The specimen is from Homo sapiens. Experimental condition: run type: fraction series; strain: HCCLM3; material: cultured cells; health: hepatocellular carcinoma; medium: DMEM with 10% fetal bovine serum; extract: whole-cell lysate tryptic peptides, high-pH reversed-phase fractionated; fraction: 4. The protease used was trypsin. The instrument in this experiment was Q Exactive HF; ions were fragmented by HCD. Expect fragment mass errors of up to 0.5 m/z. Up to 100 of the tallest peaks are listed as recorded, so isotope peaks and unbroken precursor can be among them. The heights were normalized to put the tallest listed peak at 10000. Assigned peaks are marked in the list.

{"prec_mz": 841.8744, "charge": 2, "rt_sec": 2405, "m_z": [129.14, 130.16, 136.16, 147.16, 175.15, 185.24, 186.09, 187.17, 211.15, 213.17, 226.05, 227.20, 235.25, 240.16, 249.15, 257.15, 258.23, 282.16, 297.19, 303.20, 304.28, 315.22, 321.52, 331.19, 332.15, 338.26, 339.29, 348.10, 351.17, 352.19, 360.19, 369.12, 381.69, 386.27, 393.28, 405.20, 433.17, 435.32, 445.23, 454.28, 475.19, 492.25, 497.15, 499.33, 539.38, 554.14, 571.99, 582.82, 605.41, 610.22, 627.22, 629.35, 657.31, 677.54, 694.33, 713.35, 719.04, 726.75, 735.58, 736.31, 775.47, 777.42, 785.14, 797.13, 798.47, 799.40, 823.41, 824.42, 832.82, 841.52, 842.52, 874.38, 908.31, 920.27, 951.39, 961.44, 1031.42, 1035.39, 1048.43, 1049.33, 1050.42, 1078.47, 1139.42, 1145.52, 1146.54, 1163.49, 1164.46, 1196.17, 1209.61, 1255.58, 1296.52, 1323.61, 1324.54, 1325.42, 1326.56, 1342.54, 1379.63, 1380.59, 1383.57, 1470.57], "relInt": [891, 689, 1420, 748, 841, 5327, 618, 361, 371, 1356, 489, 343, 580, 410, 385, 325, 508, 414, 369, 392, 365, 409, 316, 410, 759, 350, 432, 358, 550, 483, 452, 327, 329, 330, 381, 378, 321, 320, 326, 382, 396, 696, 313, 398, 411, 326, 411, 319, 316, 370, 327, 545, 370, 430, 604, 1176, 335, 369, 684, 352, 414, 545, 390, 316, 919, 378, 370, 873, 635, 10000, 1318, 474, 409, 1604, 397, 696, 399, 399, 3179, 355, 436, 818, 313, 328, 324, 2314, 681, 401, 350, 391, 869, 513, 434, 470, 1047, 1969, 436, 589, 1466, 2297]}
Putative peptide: no peptide assigned
Precursor neutral mass: 1681.734 Da